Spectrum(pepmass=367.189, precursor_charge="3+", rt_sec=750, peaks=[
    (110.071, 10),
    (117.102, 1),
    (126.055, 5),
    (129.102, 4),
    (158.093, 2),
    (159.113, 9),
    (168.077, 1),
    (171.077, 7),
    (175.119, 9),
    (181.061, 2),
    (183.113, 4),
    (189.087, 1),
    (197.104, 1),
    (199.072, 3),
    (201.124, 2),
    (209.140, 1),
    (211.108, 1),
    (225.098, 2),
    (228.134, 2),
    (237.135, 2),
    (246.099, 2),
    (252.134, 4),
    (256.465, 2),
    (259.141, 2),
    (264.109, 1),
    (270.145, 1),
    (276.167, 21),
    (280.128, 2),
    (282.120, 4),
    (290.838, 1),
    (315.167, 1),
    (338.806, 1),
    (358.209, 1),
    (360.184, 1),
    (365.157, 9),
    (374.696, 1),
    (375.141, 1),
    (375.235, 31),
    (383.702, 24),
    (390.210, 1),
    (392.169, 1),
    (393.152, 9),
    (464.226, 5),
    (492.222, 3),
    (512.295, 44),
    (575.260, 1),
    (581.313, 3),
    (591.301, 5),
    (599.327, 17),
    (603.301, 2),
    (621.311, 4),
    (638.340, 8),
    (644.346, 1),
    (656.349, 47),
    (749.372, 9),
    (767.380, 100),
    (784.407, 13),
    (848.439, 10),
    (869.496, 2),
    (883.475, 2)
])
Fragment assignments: y1 +R = 175.119 | y2 +T = 276.167 | y3 +V = 375.235 | y4 +H = 512.295 | y5 +S = 599.327 | y6 +G = 656.349 | y7 +Q = 784.407 | y8 +V = 883.475 | y1-NH3 = 158.093 | y2-NH3 = 259.141 | y3-NH3 = 358.209 | y5-H2O = 581.313 | y6-H2O = 638.340 | y7-NH3 = 767.380 | y7-H2O 2+ = 383.702 | b2-H2O = 199.072 | a2 = 189.087 | int VT-H2O = 183.113 | int SH-CO = 197.104 | int VT = 201.124 | int HV-CO = 209.140 | int SH = 225.098 | int VQ = 228.134 | int HV = 237.135 | int GSH-H2O = 264.109 | int GSH = 282.120 | int SVQ = 315.167 | immonium H = 110.071
First choice: ESVQGSHVTR
Match confidence: firm
PTMs: none
Elemental formula: C44H74N16O17
Calculated mass: 1098.5418 Da
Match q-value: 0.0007
Protein match: SEC14-like protein 1 (SEC14L1, Q92503)
Location: 618-627
Neutral mass: 1098.545 Da
Residues the ladder does not order: E1-S2

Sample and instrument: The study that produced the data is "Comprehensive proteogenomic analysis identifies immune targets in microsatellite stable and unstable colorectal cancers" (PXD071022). Source organism: Homo sapiens. Experimental condition: material: primary tumor tissue (colon); clinical group: colorectal adenocarcinoma; extract: HLA class I peptides (W6/32 immunoprecipitation). No protease was added before measurement. What were the spectra measured on? Orbitrap Ascend.